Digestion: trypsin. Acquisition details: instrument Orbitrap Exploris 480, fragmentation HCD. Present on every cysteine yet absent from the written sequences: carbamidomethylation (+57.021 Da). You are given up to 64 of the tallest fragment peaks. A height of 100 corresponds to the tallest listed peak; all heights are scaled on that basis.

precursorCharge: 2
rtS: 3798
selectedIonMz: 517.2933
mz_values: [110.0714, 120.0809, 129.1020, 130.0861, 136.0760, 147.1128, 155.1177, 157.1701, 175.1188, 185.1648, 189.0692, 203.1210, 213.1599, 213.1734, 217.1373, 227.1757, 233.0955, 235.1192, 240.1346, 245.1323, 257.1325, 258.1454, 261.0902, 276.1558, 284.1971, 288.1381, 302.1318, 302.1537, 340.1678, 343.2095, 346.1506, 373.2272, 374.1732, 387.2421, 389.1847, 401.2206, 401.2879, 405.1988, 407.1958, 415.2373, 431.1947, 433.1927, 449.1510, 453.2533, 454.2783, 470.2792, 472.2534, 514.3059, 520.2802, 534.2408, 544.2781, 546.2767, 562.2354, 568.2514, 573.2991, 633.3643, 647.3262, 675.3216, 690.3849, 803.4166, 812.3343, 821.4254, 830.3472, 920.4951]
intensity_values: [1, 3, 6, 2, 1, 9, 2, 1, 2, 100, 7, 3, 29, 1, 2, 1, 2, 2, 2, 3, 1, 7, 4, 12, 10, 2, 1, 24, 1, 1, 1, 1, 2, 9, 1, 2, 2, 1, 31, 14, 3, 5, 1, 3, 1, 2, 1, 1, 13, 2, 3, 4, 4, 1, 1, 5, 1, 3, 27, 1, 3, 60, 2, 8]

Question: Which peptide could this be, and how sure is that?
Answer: LVMGLIMEK (99%)

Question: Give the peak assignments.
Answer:
* 147.1128 = y1
* 276.1558 = y2
* 407.1958 = y3
* 520.2802 = y4
* 633.3643 = y5
* 690.3849 = y6
* 821.4254 = y7
* 920.4951 = y8
* 213.1599 = b2
* 401.2206 = b4
* 514.3059 = b5
* 129.1020 = y1-H2O
* 130.0861 = y1-NH3
* 258.1454 = y2-H2O
* 389.1847 = y3-H2O
* 803.4166 = y7-H2O
* 185.1648 = a2
* 373.2272 = a4
* 189.0692 = internal MG
* 217.1373 = internal IM-CO
* 227.1757 = internal LI
* 233.0955 = internal ME-CO
* 245.1323 = internal IM
* 261.0902 = internal ME
* 284.1971 = internal GLI
* 288.1381 = internal VMG
* 302.1537 = internal MGL
* 374.1732 = internal IME
* 415.2373 = internal MGLI

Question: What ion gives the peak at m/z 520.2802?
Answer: m/z 520.2802 is identified as y4, representing the last 4 residues (IMEK), charge 1+.

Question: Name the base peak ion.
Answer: The m/z 185.1648 peak is a2, meaning the first 2 residues (LV), charge 1+, minus CO.